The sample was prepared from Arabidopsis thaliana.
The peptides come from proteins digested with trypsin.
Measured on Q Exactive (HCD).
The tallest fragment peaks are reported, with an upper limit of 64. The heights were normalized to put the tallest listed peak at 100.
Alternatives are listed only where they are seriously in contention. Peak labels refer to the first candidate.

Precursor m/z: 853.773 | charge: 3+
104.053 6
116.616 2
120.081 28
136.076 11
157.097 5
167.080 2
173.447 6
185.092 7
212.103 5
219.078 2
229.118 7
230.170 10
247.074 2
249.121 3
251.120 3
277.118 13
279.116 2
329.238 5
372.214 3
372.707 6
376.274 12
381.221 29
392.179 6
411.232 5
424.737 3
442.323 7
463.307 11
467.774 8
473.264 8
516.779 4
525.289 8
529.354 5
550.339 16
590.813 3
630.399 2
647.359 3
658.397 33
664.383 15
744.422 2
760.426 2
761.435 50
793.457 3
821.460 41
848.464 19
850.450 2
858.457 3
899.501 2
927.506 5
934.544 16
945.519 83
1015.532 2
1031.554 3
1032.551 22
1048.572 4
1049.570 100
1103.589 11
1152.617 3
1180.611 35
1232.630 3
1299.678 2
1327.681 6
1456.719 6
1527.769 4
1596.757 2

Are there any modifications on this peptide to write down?
Yes, list a TMT 6/10/11-plex tag on the N-terminus and a TMT 6/10/11-plex tag on K19.

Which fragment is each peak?
104.053 = immonium M, 120.081 = immonium F, 136.076 = immonium Y, 157.097 = SP-28 internal, 167.080 = SP-18 internal, 185.092 = SP internal, 212.103 = PN internal, 219.078 = DM-28 internal, 229.118 = LD internal, 230.170 = cleaved tag, 247.074 = DM internal, 249.121 = FE-28 internal, 251.120 = MF-28 internal, 277.118 = FE internal, 279.116 = MF internal, 329.238 = b1, 372.214 = y5-18^2, 372.707 = y5-17^2, 376.274 = y1, 381.221 = y5^2, 392.179 = YLD internal, 424.737 = y6^2, 442.323 = b2, 463.307 = y2, 473.264 = y7^2, 516.779 = y8^2, 529.354 = b3, 550.339 = y3, 630.399 = a4, 647.359 = y4-17, 658.397 = b4, 664.383 = y4, 761.435 = y5, 821.460 = b5, 848.464 = y6, 927.506 = y7-18, 934.544 = b6, 945.519 = y7, 1015.532 = y8-17, 1031.554 = b7-18, 1032.551 = y8, 1049.570 = b7, 1103.589 = y9, 1152.617 = a8, 1180.611 = b8, 1232.630 = y10, 1299.678 = a9, 1327.681 = b9, 1456.719 = b10, 1527.769 = b11

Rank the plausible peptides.
* [+229.1629]-VLSEYLDMFEASPSPNSSK[+229.1629] (prob. 99%)

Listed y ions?
y1, y2, y3, y4, y5, y6, y7, y8, y9 and y10.